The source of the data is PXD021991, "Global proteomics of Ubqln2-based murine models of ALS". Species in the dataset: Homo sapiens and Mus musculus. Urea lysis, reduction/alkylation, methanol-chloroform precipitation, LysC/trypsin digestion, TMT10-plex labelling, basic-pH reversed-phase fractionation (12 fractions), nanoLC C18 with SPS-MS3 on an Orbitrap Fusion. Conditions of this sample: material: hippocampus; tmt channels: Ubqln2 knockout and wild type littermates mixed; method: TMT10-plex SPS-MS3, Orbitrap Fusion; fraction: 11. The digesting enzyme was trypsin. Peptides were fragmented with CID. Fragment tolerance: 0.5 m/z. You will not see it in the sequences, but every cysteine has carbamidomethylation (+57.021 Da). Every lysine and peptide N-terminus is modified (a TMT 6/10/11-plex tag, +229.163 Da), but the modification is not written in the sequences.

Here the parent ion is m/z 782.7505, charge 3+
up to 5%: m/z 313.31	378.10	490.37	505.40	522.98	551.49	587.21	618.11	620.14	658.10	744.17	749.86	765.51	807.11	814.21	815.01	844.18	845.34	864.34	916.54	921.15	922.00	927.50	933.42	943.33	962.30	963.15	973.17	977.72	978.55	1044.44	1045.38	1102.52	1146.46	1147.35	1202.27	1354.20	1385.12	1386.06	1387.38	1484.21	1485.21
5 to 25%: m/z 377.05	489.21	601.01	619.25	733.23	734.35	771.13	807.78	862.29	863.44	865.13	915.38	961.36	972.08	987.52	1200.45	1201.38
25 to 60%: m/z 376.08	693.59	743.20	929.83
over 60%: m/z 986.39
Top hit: FQNPQAEGVNAVEDEIK (0.99)
Chemical formula: C97[13C]8H166N24[15N]2O34; Calculated monoisotopic mass: 2345.2269 Da; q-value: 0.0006; Protein: AP2-associated protein kinase 1 (Aak1, Q3UHJ0); Protein positions: 202-218; Order taken from the database: F1-N3, P4-A6, G8-V9, N10-A11
Fragment assignments: 376.08 [y1], 489.21 [y2], 490.37 [y2+i], 601.01 [b9^2], 618.11 [y3], 619.25 [b3], 620.14 [b3+i], 693.59 [b11^2], 733.23 [y4], 743.20 [b12^2], 845.34 [y5-NH3], 862.29 [y5], 863.44 [y5+i], 915.38 [b6], 916.54 [b6+i], 929.83 [b15^2], 961.36 [y6], 962.30 [y6+i], 986.39 [b16^2], 1044.44 [b7], 1146.46 [y8], 1200.45 [b9], 1201.38 [b9+i]